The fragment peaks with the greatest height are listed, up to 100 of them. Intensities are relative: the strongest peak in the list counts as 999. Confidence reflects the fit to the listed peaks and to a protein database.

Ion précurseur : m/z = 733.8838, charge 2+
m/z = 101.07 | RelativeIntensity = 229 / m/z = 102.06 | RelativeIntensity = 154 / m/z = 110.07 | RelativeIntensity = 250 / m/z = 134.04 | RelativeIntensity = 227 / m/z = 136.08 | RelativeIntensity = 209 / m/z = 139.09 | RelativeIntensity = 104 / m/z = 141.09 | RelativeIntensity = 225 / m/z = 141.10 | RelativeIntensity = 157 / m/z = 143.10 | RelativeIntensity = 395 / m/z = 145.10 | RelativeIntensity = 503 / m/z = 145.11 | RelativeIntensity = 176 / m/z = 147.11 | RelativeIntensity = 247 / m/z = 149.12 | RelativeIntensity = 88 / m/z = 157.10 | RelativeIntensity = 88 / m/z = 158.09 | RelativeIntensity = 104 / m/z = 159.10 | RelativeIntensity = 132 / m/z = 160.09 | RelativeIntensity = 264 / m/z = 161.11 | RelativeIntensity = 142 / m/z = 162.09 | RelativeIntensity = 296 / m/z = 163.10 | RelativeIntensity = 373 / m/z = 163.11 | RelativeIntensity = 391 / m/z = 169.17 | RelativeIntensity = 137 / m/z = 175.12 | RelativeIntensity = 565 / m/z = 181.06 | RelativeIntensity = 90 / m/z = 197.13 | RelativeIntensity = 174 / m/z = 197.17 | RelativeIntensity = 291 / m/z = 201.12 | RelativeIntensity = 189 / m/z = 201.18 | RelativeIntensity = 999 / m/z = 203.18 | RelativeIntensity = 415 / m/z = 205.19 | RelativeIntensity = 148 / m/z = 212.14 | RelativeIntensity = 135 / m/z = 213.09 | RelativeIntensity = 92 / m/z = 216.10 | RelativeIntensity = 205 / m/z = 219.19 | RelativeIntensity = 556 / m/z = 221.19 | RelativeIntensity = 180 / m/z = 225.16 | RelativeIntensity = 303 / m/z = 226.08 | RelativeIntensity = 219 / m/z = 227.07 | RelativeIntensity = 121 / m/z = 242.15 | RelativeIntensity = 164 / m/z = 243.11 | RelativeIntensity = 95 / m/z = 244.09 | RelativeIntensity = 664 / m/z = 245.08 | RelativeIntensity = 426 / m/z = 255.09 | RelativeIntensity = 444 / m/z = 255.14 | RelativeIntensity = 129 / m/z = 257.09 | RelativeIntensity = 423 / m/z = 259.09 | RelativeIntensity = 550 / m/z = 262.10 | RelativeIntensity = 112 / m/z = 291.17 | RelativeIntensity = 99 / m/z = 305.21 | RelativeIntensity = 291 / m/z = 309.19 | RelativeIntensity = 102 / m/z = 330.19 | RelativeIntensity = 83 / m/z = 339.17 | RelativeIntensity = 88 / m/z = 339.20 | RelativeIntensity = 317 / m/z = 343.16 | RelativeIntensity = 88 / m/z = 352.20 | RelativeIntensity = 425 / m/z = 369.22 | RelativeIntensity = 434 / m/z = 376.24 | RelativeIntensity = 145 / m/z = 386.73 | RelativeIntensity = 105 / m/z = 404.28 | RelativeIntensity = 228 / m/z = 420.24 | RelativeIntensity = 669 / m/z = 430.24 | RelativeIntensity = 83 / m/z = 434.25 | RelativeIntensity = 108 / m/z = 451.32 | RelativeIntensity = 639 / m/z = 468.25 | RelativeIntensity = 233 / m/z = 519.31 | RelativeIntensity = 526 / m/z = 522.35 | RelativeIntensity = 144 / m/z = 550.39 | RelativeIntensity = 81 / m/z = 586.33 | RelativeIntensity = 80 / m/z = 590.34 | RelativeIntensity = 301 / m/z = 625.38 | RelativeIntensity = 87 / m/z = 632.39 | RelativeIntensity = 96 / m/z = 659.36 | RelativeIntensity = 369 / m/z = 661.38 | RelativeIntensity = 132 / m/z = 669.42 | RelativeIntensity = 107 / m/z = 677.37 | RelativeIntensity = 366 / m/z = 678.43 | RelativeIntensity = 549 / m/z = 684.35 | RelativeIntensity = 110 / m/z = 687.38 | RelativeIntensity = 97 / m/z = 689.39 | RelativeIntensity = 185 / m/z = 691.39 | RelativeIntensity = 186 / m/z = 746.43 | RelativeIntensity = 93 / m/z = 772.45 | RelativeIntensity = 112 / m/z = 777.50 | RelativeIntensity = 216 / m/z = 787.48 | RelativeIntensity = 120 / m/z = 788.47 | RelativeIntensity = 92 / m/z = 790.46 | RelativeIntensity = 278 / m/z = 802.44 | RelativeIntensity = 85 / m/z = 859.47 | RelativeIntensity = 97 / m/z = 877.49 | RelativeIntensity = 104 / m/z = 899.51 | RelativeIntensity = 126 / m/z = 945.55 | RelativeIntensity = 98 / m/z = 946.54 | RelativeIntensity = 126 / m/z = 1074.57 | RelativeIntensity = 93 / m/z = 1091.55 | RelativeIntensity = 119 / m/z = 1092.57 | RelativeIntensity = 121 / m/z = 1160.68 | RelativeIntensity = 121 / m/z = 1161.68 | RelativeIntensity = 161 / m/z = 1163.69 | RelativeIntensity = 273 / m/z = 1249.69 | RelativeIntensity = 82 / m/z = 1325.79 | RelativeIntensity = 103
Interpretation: [iTRAQ8plex]-DVASLSSQLQD
Confidence: confident
Elemental formula: C54[13C]7H103N16[15N]O24; Cleavages seen: 9 of 10; Protein: Myosin-11 (MYH11, P35749); Protein positions: 1309-1319; Precursor neutral mass: 1465.753 Da
Annotation: 101.07 imm Q | 134.04 y1 | 244.09 y2-18 | 245.08 y2-17 | 262.10 y2 | 420.24 b1 | 519.31 b2 | 590.34 b3 | 659.36 b4-18 | 677.37 b4 | 772.45 b5-18 | 790.46 b5 | 859.47 b6-18 | 877.49 b6 | 1074.57 b8-18 | 1092.57 b8

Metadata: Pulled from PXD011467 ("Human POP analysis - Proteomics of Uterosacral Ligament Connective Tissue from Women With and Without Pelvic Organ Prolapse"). The sample was sourced from Homo sapiens. The sample: material: uterosacral ligament connective tissue. Enzyme: trypsin. Acquisition instrument: Q Exactive.